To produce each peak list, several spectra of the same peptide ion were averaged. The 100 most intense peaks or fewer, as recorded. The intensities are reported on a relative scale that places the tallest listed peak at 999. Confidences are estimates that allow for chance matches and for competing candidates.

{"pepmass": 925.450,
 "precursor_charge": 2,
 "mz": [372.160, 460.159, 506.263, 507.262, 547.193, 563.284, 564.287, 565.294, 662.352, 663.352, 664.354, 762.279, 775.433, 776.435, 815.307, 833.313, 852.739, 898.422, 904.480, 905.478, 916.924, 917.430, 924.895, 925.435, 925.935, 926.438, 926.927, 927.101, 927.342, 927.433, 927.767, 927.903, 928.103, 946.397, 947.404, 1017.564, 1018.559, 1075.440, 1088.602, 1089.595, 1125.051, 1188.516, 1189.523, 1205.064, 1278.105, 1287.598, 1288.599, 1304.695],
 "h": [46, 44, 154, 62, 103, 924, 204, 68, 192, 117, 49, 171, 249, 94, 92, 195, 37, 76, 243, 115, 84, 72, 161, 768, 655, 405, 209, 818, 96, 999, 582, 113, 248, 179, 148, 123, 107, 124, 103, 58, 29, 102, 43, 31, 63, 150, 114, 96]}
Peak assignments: 506.263 [y4], 563.284 [y5 +G], 662.352 [y6 +V], 775.433 [y7 +L], 904.480 [y8 +E], 1017.564 [y9 +L], 1088.602 [y10 +A], 460.159 [b5], 547.193 [b6 +S], 762.279 [b8 +SQ], 833.313 [b9 +A], 946.397 [b10 +L], 1075.440 [b11 +E], 1188.516 [b12 +L], 1287.598 [b13 +V], 815.307 [b9-H2O], 916.924 [p-NH3²⁺], 925.435 [p²⁺], 507.262 [y4+i], 564.287 [y5+i], 565.294 [y5+2i], 663.352 [y6+i], 664.354 [y6+2i], 776.435 [y7+i], 905.478 [y8+i], 917.430 [p-NH3²⁺+i], 925.935 [p²⁺+i], 926.438 [p²⁺+2i], 926.927 [p²⁺+3i], 947.404 [b10+i], 1018.559 [y9+i], 1089.595 [y10+i], 1189.523 [b12+i], 1288.599 [b13+i]
Possible identities:
1. GDAESSSQALELVGPAYR, probability 0.99
PTMs: none; Chemical formula: C78H124N22O30; Theoretical neutral mass: 1848.8854 Da; Stretches of unproven order: G1-S5, S7-Q8, P15-R18

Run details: The analysed material came from Zea mays. Acquired with CID fragmentation.